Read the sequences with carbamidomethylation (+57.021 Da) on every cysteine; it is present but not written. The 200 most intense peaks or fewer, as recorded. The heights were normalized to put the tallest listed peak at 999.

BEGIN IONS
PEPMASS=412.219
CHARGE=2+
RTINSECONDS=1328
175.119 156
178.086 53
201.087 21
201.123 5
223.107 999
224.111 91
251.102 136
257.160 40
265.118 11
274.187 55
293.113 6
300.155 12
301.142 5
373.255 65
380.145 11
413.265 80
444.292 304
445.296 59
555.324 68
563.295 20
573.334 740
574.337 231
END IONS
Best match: SYEAVVR, near certain
Bond coverage: 5 of 6
Observed mass: 822.423 Da
Residues the ladder does not order: S1-Y2
Fragment matches: y1+ = 175.119 | y2+ = 274.187 | y3+ = 373.255 | y4+ = 444.292 | y5+ = 573.334 | b2+ = 251.102 | b3+ = 380.145 | y2-NH3+ = 257.160 | y5-H2O+ = 555.324 | a2+ = 223.107 | internal EA = 201.087 | internal YE-CO = 265.118 | internal YE = 293.113 | internal EAV = 300.155 | a2+ 13C = 224.111 | y4+ 13C = 445.296 | y5+ 13C = 574.337

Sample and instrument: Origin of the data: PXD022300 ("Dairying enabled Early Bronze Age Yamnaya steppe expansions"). Ancient dental calculus from individuals of the western Eurasian steppe, from the Eneolithic to the Late Bronze Age, was analysed by shotgun palaeoproteomics. The aim was to detect dietary milk proteins and their animal source, and to test whether dairying began at the start of the Early Bronze Age. Each run is one individual's calculus extract. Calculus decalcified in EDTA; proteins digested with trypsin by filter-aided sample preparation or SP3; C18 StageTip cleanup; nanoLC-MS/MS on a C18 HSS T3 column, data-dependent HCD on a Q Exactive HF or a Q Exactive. Recorded for this sample: organism: Homo sapiens; material: dental calculus (ancient). The proteins were cleaved with trypsin. Instrument used: Q Exactive HF.